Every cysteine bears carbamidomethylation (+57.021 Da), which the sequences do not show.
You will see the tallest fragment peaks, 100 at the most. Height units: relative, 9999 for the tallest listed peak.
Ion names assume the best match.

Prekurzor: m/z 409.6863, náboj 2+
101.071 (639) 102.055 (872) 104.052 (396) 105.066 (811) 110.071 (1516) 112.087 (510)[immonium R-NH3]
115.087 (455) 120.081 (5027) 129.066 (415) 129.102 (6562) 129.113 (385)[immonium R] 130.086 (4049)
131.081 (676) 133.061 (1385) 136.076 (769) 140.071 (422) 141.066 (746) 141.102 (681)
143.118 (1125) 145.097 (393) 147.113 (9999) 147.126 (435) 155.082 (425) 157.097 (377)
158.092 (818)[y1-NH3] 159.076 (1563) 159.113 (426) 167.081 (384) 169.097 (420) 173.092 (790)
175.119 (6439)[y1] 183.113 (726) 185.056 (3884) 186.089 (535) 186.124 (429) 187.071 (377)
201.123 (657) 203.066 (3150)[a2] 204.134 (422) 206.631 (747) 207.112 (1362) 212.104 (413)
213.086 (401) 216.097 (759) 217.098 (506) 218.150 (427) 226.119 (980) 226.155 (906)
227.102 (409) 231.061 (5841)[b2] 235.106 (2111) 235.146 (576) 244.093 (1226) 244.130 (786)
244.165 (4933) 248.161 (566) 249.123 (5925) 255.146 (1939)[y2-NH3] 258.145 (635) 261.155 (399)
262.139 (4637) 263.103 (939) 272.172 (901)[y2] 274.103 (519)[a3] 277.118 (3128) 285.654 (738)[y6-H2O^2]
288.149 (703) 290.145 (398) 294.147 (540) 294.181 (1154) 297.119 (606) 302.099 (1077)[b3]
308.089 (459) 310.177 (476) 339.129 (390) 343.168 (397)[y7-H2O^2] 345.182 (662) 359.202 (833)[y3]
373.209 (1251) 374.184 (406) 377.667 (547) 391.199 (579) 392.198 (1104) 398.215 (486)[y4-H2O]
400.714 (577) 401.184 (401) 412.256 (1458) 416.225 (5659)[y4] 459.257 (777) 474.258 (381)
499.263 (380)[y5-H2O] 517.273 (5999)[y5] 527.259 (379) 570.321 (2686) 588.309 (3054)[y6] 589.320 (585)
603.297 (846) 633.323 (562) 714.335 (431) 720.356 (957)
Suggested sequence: DDATGSPR - very strong, 99%
Chemical formula: C31H51N11O15 | Theoretical neutral mass: 817.3566 Da | Precursor mass error: +1.8 ppm | Explained intensity: 28% | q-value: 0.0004

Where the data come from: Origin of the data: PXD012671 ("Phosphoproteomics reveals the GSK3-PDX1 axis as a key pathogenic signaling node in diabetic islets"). The study's record names Homo sapiens and Mus musculus. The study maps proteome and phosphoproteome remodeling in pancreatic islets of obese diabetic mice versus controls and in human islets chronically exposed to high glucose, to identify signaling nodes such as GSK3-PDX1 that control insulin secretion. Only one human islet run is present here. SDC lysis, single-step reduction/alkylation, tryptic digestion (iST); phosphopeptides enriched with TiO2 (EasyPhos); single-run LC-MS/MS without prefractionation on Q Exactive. Experimental condition: material: pancreatic islets. The protease here was trypsin. Instrument: Q Exactive, HCD.